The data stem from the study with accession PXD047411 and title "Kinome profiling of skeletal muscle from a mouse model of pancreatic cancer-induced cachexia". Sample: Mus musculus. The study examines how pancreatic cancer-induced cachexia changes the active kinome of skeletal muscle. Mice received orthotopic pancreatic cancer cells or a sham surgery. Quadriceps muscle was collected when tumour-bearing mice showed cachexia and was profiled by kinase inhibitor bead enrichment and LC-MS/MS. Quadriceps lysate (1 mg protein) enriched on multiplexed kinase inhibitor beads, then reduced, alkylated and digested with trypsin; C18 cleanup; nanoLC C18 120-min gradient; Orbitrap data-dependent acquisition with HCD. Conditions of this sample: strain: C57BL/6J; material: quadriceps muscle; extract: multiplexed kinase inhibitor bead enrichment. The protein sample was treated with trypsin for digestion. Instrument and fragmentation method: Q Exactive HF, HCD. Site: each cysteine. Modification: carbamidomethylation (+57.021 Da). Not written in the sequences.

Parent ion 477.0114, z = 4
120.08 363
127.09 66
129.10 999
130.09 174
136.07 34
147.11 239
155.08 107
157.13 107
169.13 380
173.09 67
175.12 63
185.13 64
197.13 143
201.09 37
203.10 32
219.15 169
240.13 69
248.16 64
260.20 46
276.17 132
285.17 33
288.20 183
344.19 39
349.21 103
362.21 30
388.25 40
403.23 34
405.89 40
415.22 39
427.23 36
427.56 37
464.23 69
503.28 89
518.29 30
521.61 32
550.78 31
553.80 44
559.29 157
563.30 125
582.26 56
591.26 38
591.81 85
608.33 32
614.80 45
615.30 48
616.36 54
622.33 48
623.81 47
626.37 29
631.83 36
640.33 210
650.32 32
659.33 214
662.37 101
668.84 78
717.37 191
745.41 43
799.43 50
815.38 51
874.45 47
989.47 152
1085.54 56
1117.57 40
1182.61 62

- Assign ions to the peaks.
  120.08 [imm(F)], 127.09 [internal PG-CO], 129.10 [y1-H2O], 130.09 [y1-NH3], 147.11 [y1], 155.08 [internal PG], 169.13 [a2], 197.13 [b2], 203.10 [internal TT], 248.16 [y2], 276.17 [b5-H2O^2], 285.17 [b5^2], 344.19 [b3], 349.21 [y3], 362.21 [b7^2], 415.22 [b12^3], 427.23 [y12^3], 427.56 [y12^3 isotope], 464.23 [y4], 518.29 [b10^2], 553.80 [b11^2], 563.30 [y5], 591.81 [y11^2], 622.33 [b12^2], 626.37 [b6], 640.33 [y12^2], 662.37 [y6], 668.84 [y13^2], 717.37 [y14^2], 799.43 [y7], 1182.61 [y11]

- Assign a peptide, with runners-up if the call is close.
  PVFKPGPPTNAHVVDTTK (near certain)

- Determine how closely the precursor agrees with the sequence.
  Taking 477.0112 as the calculated m/z, the error equals +0.5 ppm.

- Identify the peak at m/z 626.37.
  m/z 626.37 is identified as b6, representing the first 6 residues (PVFKPG), charge 1+.

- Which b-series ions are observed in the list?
  b2, b3, b5, b6, b7, b10, b11 and b12.

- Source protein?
  Titin (Ttn, A2ASS6), residues 25705 to 25722.